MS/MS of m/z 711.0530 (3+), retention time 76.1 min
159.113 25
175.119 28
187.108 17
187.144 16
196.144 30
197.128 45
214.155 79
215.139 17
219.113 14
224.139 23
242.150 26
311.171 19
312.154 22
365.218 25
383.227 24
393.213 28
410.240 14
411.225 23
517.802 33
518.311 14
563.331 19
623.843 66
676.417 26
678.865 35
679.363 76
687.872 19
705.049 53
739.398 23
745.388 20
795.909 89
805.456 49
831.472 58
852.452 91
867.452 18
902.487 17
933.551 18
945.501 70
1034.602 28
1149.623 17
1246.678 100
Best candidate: QLSVLTDQPDTKELQLFR (0.99)
Mods: none | Mass error: +2.4 ppm | Matched intensity: 85% | Bonds covered: 13 of 17 | Neutral mass: 2130.137 Da
What each peak is:
159.113 25 int SV-CO
175.119 28 y1
187.108 17 int SV
187.144 16 int LT-CO
196.144 30 ?
197.128 45 int LT-H2O
214.155 79 a2
215.139 17 int LT
219.113 14 ?
224.139 23 b2-H2O
242.150 26 b2
311.171 19 b3-H2O
312.154 22 b3-NH3
365.218 25 ?
383.227 24 ?
393.213 28 ?
410.240 14 b4-H2O
411.225 23 b4-NH3
517.802 33 y8^2+
518.311 14 ?
563.331 19 y4
623.843 66 y10^2+
676.417 26 y5
678.865 35 y11-H2O^2+
679.363 76 y11-NH3^2+
687.872 19 y11^2+
705.049 53 precursor-H2O^3+
739.398 23 b7-H2O
745.388 20 y12^2+
795.909 89 y13^2+
805.456 49 y6
831.472 58 ?
852.452 91 y14^2+
867.452 18 b8-H2O
902.487 17 ?
933.551 18 y7
945.501 70 y16^2+
1034.602 28 y8
1149.623 17 y9
1246.678 100 y10

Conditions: Sample from Nasonia vitripennis. Digest: trypsin. Spectra from Q Exactive HF.